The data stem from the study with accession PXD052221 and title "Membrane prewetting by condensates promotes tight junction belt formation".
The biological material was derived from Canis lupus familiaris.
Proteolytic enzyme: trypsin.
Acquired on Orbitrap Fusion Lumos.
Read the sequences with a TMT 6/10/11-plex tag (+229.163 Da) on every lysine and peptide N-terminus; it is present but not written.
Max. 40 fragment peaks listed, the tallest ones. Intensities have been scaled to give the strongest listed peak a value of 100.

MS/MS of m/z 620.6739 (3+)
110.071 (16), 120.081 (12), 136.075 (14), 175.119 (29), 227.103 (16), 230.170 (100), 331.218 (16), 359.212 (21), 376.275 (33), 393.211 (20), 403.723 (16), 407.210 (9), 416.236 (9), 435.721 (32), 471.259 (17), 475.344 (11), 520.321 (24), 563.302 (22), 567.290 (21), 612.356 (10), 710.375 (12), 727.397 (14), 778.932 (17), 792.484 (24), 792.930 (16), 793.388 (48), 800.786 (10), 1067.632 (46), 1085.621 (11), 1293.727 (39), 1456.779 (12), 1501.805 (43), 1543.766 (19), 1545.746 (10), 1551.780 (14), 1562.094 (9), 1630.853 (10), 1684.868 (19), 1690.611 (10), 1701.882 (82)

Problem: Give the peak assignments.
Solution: 230.170 intact tag, 793.388 y6, 1067.632 b5, 1501.805 y10, 1293.727 b7, 175.119 y1, 563.302 b3, 359.212 b1, 567.290 y4, 792.930 b9^2, 331.218 a1, 136.075 imm(Y), 120.081 imm(F), 1456.779 b8, 710.375 b4, 416.236 b2

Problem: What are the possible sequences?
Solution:
1. EGFFKPEYQTR (confidence 0.99)

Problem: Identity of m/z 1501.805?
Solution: The peak at m/z 1501.805 comes from y10, that is, the last 10 residues (GFFKPEYQTR), charge 1+.